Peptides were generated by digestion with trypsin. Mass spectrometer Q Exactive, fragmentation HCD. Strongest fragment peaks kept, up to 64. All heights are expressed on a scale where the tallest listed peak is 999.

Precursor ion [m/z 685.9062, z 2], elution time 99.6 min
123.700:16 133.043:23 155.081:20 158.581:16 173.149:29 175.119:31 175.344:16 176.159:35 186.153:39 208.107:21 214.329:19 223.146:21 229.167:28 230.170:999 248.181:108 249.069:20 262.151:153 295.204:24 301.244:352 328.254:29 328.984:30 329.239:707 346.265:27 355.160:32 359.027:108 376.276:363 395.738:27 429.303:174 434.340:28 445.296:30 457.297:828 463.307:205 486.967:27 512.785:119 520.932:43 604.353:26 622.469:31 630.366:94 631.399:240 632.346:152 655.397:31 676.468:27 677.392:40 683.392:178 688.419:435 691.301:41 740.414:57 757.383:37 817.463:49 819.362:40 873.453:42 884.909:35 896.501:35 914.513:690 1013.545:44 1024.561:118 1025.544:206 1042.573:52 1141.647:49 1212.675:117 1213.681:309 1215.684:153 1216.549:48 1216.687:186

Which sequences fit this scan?
[TMT6plex]-VQPEGPASK[TMT6plex], confident, 99%

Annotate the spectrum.
- 155.081: int GP
- 230.170: intact tag
- 301.244: a1
- 329.239: b1
- 355.160: int QPE
- 376.276: y1
- 429.303: a2
- 445.296: y2-18
- 457.297: b2
- 463.307: y2
- 512.785: y8-18(2+)
- 631.399: y4
- 655.397: a4
- 677.392: parent-17(2+)
- 683.392: b4
- 688.419: y5
- 740.414: b5
- 817.463: y6
- 896.501: y7-18
- 914.513: y7
- 1024.561: y8-18
- 1025.544: y8-17
- 1042.573: y8

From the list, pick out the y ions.
y1, y2, y4, y5, y6, y7 and y8.